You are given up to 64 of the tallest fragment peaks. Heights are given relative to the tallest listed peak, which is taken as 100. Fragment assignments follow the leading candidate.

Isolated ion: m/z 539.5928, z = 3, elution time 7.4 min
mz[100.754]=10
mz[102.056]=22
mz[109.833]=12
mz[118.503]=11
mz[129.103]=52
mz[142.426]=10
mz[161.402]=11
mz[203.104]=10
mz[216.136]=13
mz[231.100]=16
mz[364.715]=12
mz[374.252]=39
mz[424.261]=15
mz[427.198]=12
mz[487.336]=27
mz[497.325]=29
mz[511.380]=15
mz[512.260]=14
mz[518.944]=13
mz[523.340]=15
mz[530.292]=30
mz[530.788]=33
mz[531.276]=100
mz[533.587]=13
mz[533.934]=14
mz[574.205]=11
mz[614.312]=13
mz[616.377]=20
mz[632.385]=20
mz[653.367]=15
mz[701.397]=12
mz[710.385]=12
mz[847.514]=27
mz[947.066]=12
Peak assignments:
  374.252 y3
  487.336 y4
  616.377 y5
  614.312 y10 2+
  129.103 y1-H2O
  102.056 a1
  533.587 prec-H2O 3+
Best hit: ELM(ox)HETDEEIARK [90%]
Error: +3.3 ppm
Bonds covered: 4 of 12
Precursor neutral mass: 1615.757 Da
Order not fixed by the main ion series: E1-M3, H4-E8, A11-K13

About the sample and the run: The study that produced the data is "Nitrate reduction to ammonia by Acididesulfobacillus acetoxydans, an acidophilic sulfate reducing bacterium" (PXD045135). Biological source: Acididesulfobacillus acetoxydans. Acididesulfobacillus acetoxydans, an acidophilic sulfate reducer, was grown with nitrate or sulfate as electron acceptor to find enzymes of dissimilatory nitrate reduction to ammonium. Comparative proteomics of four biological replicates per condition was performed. The sample: strain: DSM 29876; material: cells; medium: anoxic basal medium with glycerol and yeast extract; time: mid-exponential phase; treatment: sulfate as electron acceptor (20 mM sulfate). Cleaved with trypsin. Instrument: Orbitrap Exploris 480; fragmentation: HCD.